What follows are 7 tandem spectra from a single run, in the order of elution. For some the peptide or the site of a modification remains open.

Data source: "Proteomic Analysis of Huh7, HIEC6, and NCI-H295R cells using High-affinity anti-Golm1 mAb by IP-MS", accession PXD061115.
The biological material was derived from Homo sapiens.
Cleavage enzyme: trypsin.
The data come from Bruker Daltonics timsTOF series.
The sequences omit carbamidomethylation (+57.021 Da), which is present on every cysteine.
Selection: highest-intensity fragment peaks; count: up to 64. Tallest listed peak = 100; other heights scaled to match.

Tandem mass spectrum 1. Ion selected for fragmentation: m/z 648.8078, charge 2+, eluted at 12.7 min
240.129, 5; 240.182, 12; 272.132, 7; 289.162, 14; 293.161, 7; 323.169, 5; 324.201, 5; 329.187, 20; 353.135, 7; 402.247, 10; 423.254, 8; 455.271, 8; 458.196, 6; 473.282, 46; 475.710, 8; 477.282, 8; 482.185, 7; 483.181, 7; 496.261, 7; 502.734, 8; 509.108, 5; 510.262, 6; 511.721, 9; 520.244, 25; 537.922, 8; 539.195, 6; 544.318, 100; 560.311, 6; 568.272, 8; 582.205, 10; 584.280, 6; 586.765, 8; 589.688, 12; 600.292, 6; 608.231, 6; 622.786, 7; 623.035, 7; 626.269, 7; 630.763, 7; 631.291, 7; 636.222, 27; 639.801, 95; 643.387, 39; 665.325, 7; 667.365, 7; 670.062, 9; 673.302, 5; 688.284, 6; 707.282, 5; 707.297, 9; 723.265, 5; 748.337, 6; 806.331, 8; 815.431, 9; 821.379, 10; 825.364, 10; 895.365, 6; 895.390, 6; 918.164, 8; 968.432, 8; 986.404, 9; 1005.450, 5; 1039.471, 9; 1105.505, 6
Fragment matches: 272.132 is y2-NH3 | 289.162 is y2 | 329.187 is b3 | 402.247 is y3 | 455.271 is y4-H2O | 473.282 is y4 | 475.710 is y9-H2O^2 | 482.185 is b4 | 511.721 is y10-NH3^2 | 520.244 is y10^2 | 539.195 is b5 | 544.318 is y5 | 584.280 is y11^2 | 636.222 is b6-H2O | 639.801 is parent-H2O^2 | 643.387 is y6 | 806.331 is b8-H2O | 815.431 is y8 | 895.365 is b9 | 968.432 is y9 | 1039.471 is y10
What it could be:
  EKAEGDVAALNR with an aluminium ion in place of three protons (+23.958 Da); the site is not settled [90%]
From protein: Tropomyosin alpha-4 chain (TPM4, P67936); Observed mass: 1295.601 Da

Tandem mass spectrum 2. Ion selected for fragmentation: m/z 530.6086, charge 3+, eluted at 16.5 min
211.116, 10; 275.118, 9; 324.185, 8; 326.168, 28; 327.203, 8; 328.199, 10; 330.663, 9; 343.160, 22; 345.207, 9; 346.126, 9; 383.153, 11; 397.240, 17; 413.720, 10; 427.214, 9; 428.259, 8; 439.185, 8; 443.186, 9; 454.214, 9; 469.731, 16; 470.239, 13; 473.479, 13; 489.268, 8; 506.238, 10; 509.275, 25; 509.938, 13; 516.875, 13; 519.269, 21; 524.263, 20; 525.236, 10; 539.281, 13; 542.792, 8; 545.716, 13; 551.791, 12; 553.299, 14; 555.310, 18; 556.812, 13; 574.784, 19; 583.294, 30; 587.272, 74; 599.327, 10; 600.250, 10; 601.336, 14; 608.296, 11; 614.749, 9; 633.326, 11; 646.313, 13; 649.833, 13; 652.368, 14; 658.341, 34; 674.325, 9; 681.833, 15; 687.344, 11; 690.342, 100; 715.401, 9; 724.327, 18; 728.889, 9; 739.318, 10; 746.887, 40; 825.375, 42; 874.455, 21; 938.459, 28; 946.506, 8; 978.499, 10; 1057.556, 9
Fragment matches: 326.168 is b3 | 327.203 is VQV internal | 343.160 is DVQ internal | 469.731 is y7^2 | 509.275 is parent-CH4SO^3 | 519.269 is y8^2 | 553.299 is b5 | 574.784 is y9-NH3^2 | 583.294 is y9^2 | 587.272 is y4 | 652.368 is b6 | 658.341 is y11-CH4SO^2 | 681.833 is y11-NH3^2 | 690.342 is y11^2 | 724.327 is y5 | 746.887 is y12^2 | 825.375 is y6 | 874.455 is y7-CH4SO | 938.459 is y7
What it could be:
  PIDVQVITHHM[Oxidation]QR [90%]
  PIDVQVITHH[Oxidation]MQR [5%]
Positional isomers that this scan does not fully resolve.
PTMs: oxidation on M11; Monoisotopic mass: 1588.8144 Da; Precursor error: -6.5 ppm; Bond coverage: 9 of 12; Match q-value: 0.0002; From protein: Actin-related protein 3 (ACTR3, P61158); Observed mass: 1588.804 Da

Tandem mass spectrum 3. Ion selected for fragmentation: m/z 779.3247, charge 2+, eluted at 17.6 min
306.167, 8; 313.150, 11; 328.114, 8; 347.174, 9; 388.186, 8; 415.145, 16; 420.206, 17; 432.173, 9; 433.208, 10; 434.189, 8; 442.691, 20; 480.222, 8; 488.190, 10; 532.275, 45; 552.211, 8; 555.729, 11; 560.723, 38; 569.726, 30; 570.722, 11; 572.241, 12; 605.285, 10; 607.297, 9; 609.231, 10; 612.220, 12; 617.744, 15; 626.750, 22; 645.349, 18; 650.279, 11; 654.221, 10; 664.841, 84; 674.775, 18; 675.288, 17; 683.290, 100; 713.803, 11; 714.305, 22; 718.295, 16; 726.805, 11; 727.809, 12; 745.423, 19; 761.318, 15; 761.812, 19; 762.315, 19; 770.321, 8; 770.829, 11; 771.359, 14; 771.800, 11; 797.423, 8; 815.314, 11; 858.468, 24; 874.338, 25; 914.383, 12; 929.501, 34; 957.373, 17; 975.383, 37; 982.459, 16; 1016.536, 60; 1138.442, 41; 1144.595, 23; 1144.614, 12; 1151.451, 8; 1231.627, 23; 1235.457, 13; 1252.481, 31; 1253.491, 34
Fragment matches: 306.167 is y3 | 420.206 is y4 | 714.305 is b7 | 770.321 is parent-H2O^2 | 770.829 is parent-NH3^2 | 874.338 is b8 | 957.373 is b9-H2O | 975.383 is b9 | 1138.442 is b10 | 1235.457 is b11-NH3 | 1252.481 is b11 | 1253.491 is b11 isotope
What it could be:
  TPQNSADCTYNLSS [90%]
PTMs: only the fixed ones; Monoisotopic mass: 1556.6413 Da; Precursor error: -4.1 ppm; Bond coverage: 5 of 13; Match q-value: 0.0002; Observed mass: 1556.635 Da; Cleavage: one end was not made by the enzyme

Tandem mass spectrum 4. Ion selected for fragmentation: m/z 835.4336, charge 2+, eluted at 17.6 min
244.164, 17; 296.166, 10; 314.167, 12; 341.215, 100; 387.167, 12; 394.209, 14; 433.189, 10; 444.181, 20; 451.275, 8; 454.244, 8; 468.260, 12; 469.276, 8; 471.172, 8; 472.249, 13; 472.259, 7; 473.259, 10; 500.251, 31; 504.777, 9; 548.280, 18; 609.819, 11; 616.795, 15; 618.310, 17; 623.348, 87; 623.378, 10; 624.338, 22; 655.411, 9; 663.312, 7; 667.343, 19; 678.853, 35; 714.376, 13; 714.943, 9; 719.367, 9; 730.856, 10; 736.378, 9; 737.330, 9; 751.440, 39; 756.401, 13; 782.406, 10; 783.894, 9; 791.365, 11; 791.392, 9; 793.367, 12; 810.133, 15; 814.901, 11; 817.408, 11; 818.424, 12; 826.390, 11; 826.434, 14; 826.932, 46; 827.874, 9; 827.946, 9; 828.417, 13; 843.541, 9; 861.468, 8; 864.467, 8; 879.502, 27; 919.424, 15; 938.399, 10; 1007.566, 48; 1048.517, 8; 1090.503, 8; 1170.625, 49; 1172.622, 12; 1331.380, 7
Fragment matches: 244.164 is y2 | 314.167 is b3 | 341.215 is y3 | 469.276 is y4 | 500.251 is b4 | 548.280 is YQQK internal | 623.348 is y6 | 663.312 is b5 | 678.853 is y11^2 | 714.376 is y12^2 | 751.440 is y7 | 791.365 is b6 | 826.434 is parent-H2O^2 | 826.932 is parent-NH3^2 | 879.502 is y8 | 919.424 is b7 | 1007.566 is y9 | 1170.625 is y10
What it could be:
  ELAWYQQKPGQPPK [99%]
PTMs: none; Monoisotopic mass: 1668.8624 Da; Precursor error: -5.8 ppm; Bond coverage: 10 of 13; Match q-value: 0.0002; Observed mass: 1668.853 Da; Cleavage: one end was not made by the enzyme

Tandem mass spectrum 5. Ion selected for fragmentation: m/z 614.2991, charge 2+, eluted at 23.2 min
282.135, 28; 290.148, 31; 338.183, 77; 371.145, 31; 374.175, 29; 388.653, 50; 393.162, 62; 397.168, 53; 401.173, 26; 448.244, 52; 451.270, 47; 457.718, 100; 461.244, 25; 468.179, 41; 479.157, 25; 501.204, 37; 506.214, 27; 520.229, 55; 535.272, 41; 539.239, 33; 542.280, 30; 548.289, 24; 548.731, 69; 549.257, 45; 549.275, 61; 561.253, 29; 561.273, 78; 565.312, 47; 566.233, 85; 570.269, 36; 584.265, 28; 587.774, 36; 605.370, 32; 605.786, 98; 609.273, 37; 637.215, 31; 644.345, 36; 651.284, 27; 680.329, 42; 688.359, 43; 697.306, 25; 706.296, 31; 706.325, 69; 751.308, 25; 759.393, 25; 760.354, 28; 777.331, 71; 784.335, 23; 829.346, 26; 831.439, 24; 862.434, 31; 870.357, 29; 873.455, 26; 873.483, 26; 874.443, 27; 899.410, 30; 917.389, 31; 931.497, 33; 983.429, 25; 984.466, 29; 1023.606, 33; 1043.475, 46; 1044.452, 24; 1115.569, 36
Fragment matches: no ion series assigned
What it could be: unidentified
Observed mass: 1226.584 Da

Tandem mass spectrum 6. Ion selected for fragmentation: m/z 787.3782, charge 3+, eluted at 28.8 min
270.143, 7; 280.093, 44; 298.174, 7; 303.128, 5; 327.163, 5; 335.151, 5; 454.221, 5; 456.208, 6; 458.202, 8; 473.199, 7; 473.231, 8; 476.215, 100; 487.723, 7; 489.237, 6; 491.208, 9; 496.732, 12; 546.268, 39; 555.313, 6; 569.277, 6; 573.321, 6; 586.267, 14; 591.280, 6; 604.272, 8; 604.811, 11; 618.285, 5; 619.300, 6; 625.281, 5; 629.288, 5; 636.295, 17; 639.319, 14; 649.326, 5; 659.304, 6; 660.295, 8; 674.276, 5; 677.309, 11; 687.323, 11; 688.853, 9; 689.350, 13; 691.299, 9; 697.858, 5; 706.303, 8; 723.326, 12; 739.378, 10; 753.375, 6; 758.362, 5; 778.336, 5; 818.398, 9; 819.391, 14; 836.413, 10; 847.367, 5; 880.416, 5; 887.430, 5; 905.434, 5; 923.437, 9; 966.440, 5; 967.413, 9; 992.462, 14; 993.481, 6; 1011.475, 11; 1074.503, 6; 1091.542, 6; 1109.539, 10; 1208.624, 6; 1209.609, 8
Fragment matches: 280.093 is y2 | 298.174 is PVT internal | 303.128 is b3 | 456.208 is b5-NH3 | 458.202 is y4-H2O | 473.231 is b5 | 476.215 is y4 | 586.267 is y5-H2O | 604.272 is y5 | 618.285 is b6-H2O | 636.295 is b6 | 674.276 is y6-NH3 | 691.299 is y6 | 706.303 is b7-NH3 | 723.326 is b7 | 778.336 is y7 | 818.398 is b8-H2O | 819.391 is b8-NH3 | 836.413 is b8 | 847.367 is y8-H2O | 905.434 is b9-H2O | 923.437 is b9 | 992.462 is b10-H2O | 1091.542 is b11-H2O | 1109.539 is b11 | 1208.624 is b12
What it could be:
  QSSGLYSLSSVVSVTSSSQPVTC [99%]
PTMs: only the fixed ones; Monoisotopic mass: 2359.1213 Da; Precursor error: -3.6 ppm; Bond coverage: 13 of 22; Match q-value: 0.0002; Observed mass: 2359.113 Da; Cleavage: one end was not made by the enzyme

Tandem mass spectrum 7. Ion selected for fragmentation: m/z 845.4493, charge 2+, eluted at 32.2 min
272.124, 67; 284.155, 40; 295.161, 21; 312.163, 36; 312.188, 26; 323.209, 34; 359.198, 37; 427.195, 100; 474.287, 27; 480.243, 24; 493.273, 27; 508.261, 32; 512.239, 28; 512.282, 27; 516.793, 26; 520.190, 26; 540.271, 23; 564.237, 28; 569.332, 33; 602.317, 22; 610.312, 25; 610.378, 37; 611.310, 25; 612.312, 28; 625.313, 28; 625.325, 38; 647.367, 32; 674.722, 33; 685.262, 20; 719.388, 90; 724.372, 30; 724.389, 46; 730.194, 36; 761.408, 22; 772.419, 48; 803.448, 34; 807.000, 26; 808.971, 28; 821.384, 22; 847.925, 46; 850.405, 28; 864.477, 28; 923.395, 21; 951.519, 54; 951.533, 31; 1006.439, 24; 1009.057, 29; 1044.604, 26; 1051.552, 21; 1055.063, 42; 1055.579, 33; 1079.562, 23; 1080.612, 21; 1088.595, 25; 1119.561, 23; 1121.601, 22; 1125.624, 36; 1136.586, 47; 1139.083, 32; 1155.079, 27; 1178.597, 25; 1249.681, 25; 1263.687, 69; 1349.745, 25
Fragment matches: 312.163 is b2 | 427.195 is b3 | 512.239 is y4 | 512.282 is a4 | 540.271 is b4 | 611.310 is b5 | 625.325 is y5 | 724.389 is y6 | 850.405 is b7-NH3 | 951.519 is y8 | 1079.562 is y9 | 1263.687 is y11
What it could be:
  [Delta:H(2)C(2)]-VWDLAQQVVLSSYR [90%]
PTMs: an acetaldehyde adduct on the N-terminus; Monoisotopic mass: 1688.8886 Da; Precursor error: -2.7 ppm; Bond coverage: 8 of 13; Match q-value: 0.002; From protein: Methylosome protein WDR77 (WDR77, Q9BQA1); Observed mass: 1688.884 Da